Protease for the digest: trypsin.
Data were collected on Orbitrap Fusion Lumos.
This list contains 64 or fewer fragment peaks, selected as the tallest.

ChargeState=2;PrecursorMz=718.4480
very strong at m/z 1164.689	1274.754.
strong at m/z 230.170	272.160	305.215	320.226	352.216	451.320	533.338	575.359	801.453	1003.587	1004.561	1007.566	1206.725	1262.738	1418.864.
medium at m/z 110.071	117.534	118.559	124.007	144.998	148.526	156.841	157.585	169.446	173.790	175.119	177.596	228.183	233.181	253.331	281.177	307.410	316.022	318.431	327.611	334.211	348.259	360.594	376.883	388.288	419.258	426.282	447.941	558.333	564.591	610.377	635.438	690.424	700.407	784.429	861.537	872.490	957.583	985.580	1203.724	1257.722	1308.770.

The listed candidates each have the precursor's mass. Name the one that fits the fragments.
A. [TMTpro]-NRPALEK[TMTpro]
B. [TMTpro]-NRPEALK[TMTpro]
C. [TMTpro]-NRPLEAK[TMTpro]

B.

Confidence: strong, 95%
Peak annotations: y1 = 451.320, y3 = 635.438, y5 = 861.537, b1 = 419.258, b2 = 575.359, b4 = 801.453, b5 = 872.490, b6 = 985.580, b2-NH3 = 558.333, b4-NH3 = 784.429, a6 = 957.583, intact tag = 305.215